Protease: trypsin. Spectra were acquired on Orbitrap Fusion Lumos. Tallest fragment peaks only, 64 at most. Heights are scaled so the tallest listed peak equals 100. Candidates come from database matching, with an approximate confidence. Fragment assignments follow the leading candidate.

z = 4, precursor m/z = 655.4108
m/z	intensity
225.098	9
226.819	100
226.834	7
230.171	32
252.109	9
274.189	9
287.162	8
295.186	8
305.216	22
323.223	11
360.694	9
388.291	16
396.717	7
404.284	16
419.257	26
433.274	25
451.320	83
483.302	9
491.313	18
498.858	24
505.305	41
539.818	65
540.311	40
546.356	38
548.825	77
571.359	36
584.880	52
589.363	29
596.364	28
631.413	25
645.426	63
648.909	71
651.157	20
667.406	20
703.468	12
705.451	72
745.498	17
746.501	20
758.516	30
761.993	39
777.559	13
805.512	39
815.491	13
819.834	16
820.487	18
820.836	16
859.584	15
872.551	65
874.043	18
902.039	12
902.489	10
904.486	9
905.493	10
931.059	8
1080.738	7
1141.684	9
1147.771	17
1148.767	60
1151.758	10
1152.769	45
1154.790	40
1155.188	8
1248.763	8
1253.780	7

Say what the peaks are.
225.098: HS internal | 252.109: NH internal | 305.216: intact tag | 433.274: b1 | 451.320: y1 | 498.858: y3(2+) | 505.305: b6(2+) | 539.818: b7-18(2+) | 540.311: b7-17(2+) | 546.356: b2 | 548.825: b7(2+) | 584.880: y5(2+) | 596.364: b8-18(2+) | 645.426: b3 | 648.909: y6(2+) | 651.157: parent-17(4+) | 705.451: y7(2+) | 758.516: b4 | 761.993: y8(2+) | 805.512: y9(2+) | 872.551: b5 | 874.043: y10(2+) | 931.059: y11(2+)

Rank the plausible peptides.
* [TMTpro]-QLVLNHSLIQGDLK[TMTpro]K[TMTpro] - 99%

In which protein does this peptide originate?
Uncharacterized protein (Bd3016, Q6MIX9), residues 250 to 264.

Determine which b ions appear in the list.
b1, b2, b3, b4, b5, b6 and b7.

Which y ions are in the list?
y1, y3, y5, y6, y7, y8, y9, y10 and y11.

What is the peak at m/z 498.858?
The signal at m/z 498.858 is annotated y3(2+): the last 3 residues (LKK), charge 2+.